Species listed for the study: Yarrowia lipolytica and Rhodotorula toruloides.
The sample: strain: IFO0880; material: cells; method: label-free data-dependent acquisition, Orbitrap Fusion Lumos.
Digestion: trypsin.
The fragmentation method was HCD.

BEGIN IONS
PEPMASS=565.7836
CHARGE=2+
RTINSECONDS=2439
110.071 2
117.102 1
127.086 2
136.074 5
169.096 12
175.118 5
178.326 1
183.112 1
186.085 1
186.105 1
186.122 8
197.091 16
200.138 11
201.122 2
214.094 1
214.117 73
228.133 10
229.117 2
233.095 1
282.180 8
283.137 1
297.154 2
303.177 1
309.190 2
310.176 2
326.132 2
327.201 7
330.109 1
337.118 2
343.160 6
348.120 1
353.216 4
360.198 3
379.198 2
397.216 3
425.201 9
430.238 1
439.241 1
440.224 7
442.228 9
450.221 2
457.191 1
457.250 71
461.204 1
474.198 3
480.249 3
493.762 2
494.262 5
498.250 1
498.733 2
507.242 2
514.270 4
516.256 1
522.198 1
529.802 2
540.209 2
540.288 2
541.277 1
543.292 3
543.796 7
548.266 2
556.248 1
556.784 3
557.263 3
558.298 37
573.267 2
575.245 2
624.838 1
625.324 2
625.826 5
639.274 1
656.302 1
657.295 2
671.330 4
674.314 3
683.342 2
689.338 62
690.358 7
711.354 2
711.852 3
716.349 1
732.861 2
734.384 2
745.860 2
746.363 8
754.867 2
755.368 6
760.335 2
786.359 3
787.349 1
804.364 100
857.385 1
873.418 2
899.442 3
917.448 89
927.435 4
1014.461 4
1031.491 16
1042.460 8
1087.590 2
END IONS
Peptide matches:
  VNLDMTPGQR - 0.99
Mods: none | Monoisotopic mass: 1129.5550 Da | Share of listed intensity explained: 78% | Backbone bonds with an ion: 9 of 9 | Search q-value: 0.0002 | Measured neutral mass: 1129.553 Da
Identified fragments:
y(1) 175.118
int(GQ) 186.085
a(2) 186.122
b(2)-NH3 197.091
int(NL-CO) 200.138
int(LD-CO) 201.122
b(2) 214.117
int(NL) 228.133
int(LD) 229.117
int(MT) 233.095
int(PGQ) 283.137
y(2) 303.177
b(3)-H2O 309.190
b(3)-NH3 310.176
b(3) 327.201
int(DMT-H2O) 330.109
int(NLD) 343.160
int(DMT) 348.120
y(3) 360.198
b(4)-NH3 425.201
y(4)-H2O 439.241
y(4)-NH3 440.224
b(4) 442.228
y(8)-H2O++ 450.221
y(4) 457.250
int(LDMT) 461.204
int(NLDM) 474.198
y(9)-H2O++ 507.242
y(5)-H2O 540.288
y(5) 558.298
b(5) 573.267
b(6)-H2O 656.302
b(6)-NH3 657.295
y(6)-H2O 671.330
b(6) 674.314
y(6) 689.338
y(7)-H2O 786.359
y(7) 804.364
y(8)-H2O 899.442
y(8) 917.448
y(9)-NH3 1014.461
y(9) 1031.491